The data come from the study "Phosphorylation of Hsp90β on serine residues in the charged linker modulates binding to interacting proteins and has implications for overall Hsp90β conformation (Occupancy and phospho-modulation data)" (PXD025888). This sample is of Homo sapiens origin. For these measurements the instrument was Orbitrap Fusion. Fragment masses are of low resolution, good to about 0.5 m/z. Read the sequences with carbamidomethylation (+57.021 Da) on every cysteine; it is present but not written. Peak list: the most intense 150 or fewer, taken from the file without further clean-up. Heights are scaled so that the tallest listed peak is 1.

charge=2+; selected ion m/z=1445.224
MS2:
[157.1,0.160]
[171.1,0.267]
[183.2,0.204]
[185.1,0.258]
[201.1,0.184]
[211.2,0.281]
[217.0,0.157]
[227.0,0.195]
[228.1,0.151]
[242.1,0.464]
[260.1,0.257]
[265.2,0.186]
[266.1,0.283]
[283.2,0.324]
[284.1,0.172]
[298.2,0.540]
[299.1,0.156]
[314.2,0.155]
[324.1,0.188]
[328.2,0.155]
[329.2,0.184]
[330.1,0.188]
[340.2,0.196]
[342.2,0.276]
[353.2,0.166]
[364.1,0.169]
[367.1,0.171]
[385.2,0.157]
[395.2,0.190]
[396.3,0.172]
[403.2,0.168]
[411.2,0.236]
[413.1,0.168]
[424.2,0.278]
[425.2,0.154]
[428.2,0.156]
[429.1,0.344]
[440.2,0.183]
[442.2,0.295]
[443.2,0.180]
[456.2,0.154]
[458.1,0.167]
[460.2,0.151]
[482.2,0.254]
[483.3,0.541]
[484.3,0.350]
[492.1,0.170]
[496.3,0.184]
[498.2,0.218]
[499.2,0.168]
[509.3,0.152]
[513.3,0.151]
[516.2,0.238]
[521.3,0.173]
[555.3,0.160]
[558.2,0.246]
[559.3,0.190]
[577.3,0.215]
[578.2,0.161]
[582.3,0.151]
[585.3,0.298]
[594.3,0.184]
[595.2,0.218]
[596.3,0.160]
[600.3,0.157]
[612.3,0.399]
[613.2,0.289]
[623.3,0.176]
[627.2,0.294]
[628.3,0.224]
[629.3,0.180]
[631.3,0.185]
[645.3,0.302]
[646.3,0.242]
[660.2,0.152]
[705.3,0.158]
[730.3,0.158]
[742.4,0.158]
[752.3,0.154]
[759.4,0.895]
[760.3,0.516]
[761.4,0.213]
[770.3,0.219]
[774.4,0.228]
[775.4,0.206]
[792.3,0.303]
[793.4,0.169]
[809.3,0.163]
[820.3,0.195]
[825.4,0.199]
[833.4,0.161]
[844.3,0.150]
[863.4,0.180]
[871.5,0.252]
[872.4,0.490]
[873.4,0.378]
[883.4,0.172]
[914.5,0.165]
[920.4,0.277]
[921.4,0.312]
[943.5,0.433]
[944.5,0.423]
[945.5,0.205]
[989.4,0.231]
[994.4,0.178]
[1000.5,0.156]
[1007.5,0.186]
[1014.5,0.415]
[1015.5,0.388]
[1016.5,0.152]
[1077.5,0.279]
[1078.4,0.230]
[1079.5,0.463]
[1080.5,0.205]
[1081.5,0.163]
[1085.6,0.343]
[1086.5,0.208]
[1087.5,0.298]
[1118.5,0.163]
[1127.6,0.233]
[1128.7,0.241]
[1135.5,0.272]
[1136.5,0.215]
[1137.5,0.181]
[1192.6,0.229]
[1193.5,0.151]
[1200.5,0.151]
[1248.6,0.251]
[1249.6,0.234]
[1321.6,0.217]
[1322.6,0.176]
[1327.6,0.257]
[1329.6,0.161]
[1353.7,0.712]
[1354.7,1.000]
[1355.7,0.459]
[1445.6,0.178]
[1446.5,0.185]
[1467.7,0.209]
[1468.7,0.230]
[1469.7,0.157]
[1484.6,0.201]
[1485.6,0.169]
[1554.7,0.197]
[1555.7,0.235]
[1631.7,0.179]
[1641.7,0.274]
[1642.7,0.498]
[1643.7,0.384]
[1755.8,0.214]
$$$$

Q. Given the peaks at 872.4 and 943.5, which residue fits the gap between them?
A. The gap equals 71.1 and corresponds to alanine (A), which has a residue mass of 71.0.

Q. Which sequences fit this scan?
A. SPLMSEFQSQISSNPELAAIFESIQK[+8.0142] (prob. 99%)

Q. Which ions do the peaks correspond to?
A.
m/z 283.2: y2
m/z 483.3: y4
m/z 612.3: y5
m/z 759.4: y6
m/z 872.4: y7
m/z 943.5: y8
m/z 1014.5: y9
m/z 1127.6: y10
m/z 1353.7: y12
m/z 1467.7: y13
m/z 1554.7: y14
m/z 1641.7: y15
m/z 185.1: b2
m/z 298.2: b3
m/z 429.1: b4
m/z 516.2: b5
m/z 645.3: b6
m/z 792.3: b7
m/z 920.4: b8
m/z 1007.5: b9
m/z 1135.5: b10
m/z 1248.6: b11
m/z 265.2: y2-H2O
m/z 266.1: y2-NH3
m/z 594.3: y5-H2O
m/z 411.2: b4-H2O
m/z 498.2: b5-H2O
m/z 627.2: b6-H2O
m/z 774.4: b7-H2O
m/z 989.4: b9-H2O
m/z 1118.5: b10-NH3
m/z 157.1: a2
m/z 760.3: y6 isotope
m/z 793.4: b7 isotope
m/z 1136.5: b10 isotope
m/z 1249.6: b11 isotope
m/z 1468.7: y13 isotope
m/z 1555.7: y14 isotope

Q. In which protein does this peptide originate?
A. Cullin-associated NEDD8-dissociated protein 1 (CAND1, Q86VP6), residues 1192 to 1217.

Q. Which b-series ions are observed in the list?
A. b2, b3, b4, b5, b6, b7, b8, b9, b10 and b11.